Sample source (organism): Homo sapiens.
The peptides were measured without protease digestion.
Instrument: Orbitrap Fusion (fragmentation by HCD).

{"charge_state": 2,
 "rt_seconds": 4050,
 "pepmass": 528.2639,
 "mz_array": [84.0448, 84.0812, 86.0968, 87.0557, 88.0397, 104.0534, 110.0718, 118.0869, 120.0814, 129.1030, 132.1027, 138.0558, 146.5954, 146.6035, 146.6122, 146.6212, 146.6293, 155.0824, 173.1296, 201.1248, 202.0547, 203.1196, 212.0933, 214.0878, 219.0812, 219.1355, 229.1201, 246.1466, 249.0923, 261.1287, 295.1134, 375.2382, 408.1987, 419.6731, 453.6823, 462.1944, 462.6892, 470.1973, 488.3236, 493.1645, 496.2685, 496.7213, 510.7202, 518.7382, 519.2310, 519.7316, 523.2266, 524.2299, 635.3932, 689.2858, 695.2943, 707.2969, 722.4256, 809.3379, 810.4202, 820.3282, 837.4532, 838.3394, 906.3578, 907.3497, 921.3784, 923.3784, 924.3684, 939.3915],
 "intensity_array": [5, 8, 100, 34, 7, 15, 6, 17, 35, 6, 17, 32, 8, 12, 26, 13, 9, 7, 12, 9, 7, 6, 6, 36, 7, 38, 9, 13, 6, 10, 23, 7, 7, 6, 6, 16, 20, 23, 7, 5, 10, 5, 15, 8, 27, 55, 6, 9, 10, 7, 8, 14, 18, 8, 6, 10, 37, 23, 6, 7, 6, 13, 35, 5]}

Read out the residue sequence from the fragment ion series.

The precursor is at m/z 528.2639, its charge is 2+, and its neutral mass is 1054.513 Da.

y ladder (C-terminus first), start = water + proton (19.018):
y1 132.1027: +113.0849 = L/I
y2 219.1355: +87.0328 = S
y3 375.2382: +156.1027 = R
y4 488.3236: +113.0854 = L/I
y5 635.3932: +147.0696 = F
y6 722.4256: +87.0324 = S
y7 837.4532: +115.0276 = D
End of the y ladder to MH+: 218.07 = possibly A + M(+15.99), or M + S (order not shown)

The steps fix [218.07]DSFLRSL, where a mass stands for residues that they leave open. I and L are not distinguished.

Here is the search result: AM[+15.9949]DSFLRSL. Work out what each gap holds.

Gap 218.07 -> AM[+15.9949] (218.073)
Calculated mass 1054.512 Da; observed 1054.513 Da.

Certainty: 0.99
Peaks accounted for: immonium L/I 86.0968 | immonium D 88.0397 | immonium M 104.0534 | immonium F 120.0814 | y1+ 132.1027 | b2-CH4SO+ 155.0824 | y2-H2O+ 201.1248 | b2+ 219.0812 | y2+ 219.1355 | y3+ 375.2382 | y4+ 488.3236 | prec-CH4SO++ 496.2685 | y5+ 635.3932 | y6+ 722.4256 | y7+ 837.4532
Likely interfering peptide: TM[+15.9949]EDTLMTV, charge 2, m/z 528.73; its peaks: y1+ 118.0869 | b2+ 249.0923 | b4+ 493.1645 | b6+ 707.2969 | b7+ 838.3394 | b8+ 939.3915